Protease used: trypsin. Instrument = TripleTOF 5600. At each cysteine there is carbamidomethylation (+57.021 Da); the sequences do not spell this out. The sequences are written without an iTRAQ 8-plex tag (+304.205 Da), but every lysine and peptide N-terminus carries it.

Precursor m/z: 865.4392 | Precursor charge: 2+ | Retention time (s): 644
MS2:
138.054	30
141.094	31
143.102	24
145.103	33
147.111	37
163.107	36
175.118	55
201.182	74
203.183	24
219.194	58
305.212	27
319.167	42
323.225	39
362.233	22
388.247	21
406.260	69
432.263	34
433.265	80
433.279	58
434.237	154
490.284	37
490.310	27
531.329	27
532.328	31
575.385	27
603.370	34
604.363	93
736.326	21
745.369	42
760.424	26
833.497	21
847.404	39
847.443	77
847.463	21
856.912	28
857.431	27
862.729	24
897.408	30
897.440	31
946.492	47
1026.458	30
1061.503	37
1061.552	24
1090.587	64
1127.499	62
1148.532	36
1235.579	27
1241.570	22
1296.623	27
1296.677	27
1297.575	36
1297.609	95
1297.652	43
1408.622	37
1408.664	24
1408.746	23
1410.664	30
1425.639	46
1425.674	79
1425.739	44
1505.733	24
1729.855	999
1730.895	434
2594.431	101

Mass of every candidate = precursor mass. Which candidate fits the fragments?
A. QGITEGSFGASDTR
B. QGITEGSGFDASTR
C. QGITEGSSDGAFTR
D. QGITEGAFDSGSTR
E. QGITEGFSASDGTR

B = QGITEGSGFDASTR.

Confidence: very high
Assigned peaks: 1729.855 -> prec, 434.237 -> y4, 1297.609 -> y13, 433.265 -> b1, 1127.499 -> y11, 175.118 -> y1, 490.284 -> b2, 603.370 -> b3, 897.408 -> y9, 1026.458 -> y10, 856.912 -> prec-NH3^2, 305.212 -> intact tag, 575.385 -> a3, 1296.623 -> b10, 736.326 -> y7-NH3